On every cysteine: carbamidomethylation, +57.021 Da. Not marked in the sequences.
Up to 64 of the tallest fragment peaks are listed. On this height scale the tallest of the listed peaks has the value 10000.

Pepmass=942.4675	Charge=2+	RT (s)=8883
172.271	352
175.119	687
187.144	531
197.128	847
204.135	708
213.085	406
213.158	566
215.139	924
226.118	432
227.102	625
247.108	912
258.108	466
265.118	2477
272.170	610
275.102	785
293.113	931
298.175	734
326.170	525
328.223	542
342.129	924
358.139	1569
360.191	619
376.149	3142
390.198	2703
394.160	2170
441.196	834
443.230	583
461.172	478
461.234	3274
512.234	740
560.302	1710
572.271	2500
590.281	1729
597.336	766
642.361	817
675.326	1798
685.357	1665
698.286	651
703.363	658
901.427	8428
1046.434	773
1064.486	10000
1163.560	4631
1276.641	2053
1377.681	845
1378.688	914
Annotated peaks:
y2 204.14
y4 390.20
y5 461.23
y6 560.30
y7 675.33
y9 901.43
y10 1064.49
y11 1163.56
y12 1276.64
y13 1377.68
b2 293.11
b3 394.16
b2-H2O 275.10
b3-H2O 376.15
b5-H2O 590.28
b6-H2O 703.36
a2 265.12
internal TL-CO 187.14
internal TL-H2O 197.13
internal LV 213.16
internal TL 215.14
internal PE 227.10
internal AGE 258.11
internal LTL 328.22
internal PED 342.13
internal VYP 360.19
internal PEDV 441.20
internal PEDVA 512.23
y13 isotope 1378.69
Putative IDs: {"EYTLTLVYPEDVAGEGK": "99%"}
PTMs: none
Molecular formula: C85H130N18O30
Calculated monoisotopic mass: 1882.9200 Da
Backbone bonds with an ion: 12 of 16
Taxon: Pseudomonas aeruginosa
Precursor neutral mass: 1882.920 Da

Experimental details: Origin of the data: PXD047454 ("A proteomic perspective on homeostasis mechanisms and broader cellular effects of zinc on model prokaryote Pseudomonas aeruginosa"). The material is from Pseudomonas aeruginosa PAO1. Sample conditions: material: cells; medium: M9 minimal medium; time: 16 h (mid-log phase). Protease used: trypsin. Instrument of acquisition: Q Exactive.